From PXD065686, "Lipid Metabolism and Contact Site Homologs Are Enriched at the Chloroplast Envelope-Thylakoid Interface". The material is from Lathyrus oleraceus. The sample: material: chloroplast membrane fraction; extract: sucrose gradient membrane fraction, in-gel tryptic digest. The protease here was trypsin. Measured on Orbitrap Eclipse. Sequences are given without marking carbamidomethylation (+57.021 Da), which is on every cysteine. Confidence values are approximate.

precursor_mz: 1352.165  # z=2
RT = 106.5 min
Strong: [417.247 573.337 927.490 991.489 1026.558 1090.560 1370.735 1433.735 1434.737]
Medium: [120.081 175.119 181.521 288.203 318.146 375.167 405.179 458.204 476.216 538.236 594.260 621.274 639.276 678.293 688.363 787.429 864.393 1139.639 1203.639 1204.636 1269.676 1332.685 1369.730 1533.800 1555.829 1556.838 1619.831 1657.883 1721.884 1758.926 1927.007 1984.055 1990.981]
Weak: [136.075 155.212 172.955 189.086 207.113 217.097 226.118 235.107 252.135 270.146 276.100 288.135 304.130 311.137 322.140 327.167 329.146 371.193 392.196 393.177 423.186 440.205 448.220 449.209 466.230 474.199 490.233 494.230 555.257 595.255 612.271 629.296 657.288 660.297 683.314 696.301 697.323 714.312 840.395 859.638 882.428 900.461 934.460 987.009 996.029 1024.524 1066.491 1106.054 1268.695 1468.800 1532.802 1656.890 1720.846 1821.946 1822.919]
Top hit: TSFSAYGPATTSVTEIVGM[Oxidation]VDGVEIR
Match probability: 0.99
Other possibilities: none
Mods: oxidation on M19
Elemental formula: C117H187N29O42S
Theoretical neutral mass: 2702.3109 Da
Explained intensity: 74%
Cleavages seen: 20 of 25
Precursor neutral mass: 2702.315 Da
Peak assignments:
y5+ 573.337
y9+ 991.489
y9-CH4SO+ 927.490
y10+ 1090.560
y13+ isotope 1434.737
y13+ 1433.735
y3+ 417.247
y10-CH4SO+ 1026.558
y13-CH4SO+ isotope 1370.735
y13-CH4SO+ 1369.730
y6+ 688.363
y2+ 288.203
y7+ 787.429
b5-H2O+ 476.216
y11+ isotope 1204.636
y11-CH4SO+ 1139.639
y11+ 1203.639
y12+ 1332.685
y15-CH4SO+ isotope 1556.838
y15+ 1619.831
y14+ isotope 1533.800
y1+ 175.119
b4-H2O+ 405.179
y15-CH4SO+ 1555.829
immonium F 120.081
y16-CH4SO+ isotope 1657.883
b9-H2O+ 864.393
b3-H2O+ 318.146
b6-H2O+ 639.276
b7-H2O+ 696.301
immonium Y 136.075
y14-CH4SO+ 1468.800
b5+ 494.230
int(PAT-H2O) 252.135
y14+ 1532.802
y16-CH4SO+ 1656.890
int(GPAT) 327.167
int(PAT) 270.146
int(VGM[Oxidation]) 304.130
int(SFS) 322.140
b6+ 657.288
y17+ 1821.946
b11-H2O+ 1066.491
y19-NH3++ 987.009
y8+ 934.460
int(GPA) 226.118
a5+ 466.230
int(PATT) 371.193
int(SF) 235.107
int(SF-CO) 207.113
a6+ 629.296
int(SFSA) 393.177
b4+ 423.186
b2+ 189.086
b7+ 714.312
int(SF-H2O) 217.097